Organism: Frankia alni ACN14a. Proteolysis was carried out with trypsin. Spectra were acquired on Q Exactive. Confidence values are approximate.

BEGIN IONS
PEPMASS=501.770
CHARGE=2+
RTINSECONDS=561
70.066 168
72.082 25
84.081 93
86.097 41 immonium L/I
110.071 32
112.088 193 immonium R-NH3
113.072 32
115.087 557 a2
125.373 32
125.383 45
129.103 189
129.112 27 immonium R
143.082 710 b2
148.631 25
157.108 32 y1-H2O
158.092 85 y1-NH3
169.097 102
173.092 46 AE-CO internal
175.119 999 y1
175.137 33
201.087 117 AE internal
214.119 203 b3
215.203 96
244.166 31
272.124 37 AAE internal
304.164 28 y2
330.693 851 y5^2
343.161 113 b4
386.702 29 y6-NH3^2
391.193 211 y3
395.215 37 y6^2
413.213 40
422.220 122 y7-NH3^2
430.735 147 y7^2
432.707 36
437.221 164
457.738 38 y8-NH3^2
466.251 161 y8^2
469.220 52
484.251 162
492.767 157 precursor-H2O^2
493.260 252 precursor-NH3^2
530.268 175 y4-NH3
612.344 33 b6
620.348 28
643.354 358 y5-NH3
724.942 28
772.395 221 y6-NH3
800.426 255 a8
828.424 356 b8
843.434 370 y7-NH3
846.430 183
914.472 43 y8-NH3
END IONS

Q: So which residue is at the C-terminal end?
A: The residue is arginine (R).

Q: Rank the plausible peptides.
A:
#1 AAAELRSER	confident, 99%

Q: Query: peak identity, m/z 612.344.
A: Ion: b6. m/z: 612.344. Corresponds to the first 6 residues (AAAELR), charge 1+.

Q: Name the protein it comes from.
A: Uncharacterized protein (FRAAL6767, Q0RAZ8), residues 117 to 125.

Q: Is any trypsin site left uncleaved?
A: The peptide has 1, after R6.

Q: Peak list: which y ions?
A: y1, y2, y3, y5, y6, y7 and y8.